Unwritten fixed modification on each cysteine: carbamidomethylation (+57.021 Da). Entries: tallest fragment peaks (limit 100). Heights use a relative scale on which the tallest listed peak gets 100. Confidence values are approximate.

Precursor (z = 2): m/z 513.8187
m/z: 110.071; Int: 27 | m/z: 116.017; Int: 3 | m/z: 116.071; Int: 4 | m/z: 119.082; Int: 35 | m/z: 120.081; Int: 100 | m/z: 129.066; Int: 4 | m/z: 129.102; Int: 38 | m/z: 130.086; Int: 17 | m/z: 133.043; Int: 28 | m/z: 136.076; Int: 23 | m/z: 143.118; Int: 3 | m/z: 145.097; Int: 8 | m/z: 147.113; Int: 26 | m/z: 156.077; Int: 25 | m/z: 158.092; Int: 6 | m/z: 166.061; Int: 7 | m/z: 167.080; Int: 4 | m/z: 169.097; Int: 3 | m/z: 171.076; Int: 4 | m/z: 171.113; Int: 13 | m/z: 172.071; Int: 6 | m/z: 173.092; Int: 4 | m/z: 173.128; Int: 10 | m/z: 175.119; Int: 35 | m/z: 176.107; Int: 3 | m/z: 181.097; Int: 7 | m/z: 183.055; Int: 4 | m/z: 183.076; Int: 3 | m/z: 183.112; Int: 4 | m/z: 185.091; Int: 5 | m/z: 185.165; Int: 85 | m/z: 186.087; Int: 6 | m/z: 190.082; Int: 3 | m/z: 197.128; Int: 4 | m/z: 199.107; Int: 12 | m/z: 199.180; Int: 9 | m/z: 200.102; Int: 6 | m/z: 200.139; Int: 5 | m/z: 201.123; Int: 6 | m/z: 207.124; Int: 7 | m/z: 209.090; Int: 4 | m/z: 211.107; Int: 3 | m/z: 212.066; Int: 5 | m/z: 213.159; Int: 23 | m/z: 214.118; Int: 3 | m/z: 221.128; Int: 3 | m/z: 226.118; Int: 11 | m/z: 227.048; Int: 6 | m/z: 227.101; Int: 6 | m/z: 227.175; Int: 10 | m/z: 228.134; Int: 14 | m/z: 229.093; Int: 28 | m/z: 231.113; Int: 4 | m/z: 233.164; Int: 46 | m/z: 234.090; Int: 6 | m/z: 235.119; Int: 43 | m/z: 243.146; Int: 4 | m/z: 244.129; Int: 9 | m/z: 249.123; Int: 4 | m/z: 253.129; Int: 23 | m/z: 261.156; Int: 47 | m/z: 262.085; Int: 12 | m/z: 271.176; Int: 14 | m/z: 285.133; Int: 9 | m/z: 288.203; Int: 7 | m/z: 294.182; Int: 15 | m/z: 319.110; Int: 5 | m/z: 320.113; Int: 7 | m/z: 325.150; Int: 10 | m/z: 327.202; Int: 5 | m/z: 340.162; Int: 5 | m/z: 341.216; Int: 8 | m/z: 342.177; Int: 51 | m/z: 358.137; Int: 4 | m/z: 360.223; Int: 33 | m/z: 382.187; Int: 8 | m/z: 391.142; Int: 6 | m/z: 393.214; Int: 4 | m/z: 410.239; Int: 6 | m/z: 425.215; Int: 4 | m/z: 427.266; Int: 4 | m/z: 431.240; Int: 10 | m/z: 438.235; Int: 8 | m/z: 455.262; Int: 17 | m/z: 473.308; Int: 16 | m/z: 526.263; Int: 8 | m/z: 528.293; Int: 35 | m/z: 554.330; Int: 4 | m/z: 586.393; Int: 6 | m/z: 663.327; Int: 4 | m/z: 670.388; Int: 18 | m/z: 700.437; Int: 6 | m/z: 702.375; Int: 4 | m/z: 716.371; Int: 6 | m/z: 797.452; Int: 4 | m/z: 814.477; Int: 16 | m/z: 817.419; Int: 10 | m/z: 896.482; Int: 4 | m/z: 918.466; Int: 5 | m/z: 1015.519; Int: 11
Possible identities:
* VLNNLIVNK, 0.99
Modifications: none
Formula: C46H83N13O13
Bond coverage: 7 of 8
Precursor neutral mass: 1025.623 Da
Residues whose order the peaks leave open: V1-L2
Peak annotations:
| m/z | ion |
|---|---|
| 129.102 | y1-H2O |
| 130.086 | y1-NH3 |
| 147.113 | y1 |
| 185.165 | a2 |
| 213.159 | b2 |
| 243.146 | y2-H2O |
| 244.129 | y2-NH3 |
| 261.156 | y2 |
| 327.202 | b3 |
| 341.216 | int NLI |
| 342.177 | int LNN |
| 360.223 | y3 |
| 455.262 | int LNNL |
| 473.308 | y4 |
| 554.330 | b5 |
| 586.393 | y5 |
| 700.437 | y6 |
| 797.452 | y7-NH3 |
| 814.477 | y7 |

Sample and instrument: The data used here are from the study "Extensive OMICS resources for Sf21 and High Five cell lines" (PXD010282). Species listed for the study: Spodoptera frugiperda and Trichoplusia ni. Conditions of this sample: strain: Sf21; material: cells; extract: tryptic peptides, high pH reversed-phase prefractionated; method: MaxQuant Andromeda peak list, HCD FTMS. Proteins were proteolysed with trypsin. The peak lists were processed by MaxQuant, which moves fragments of known charge to their 1+ m/z.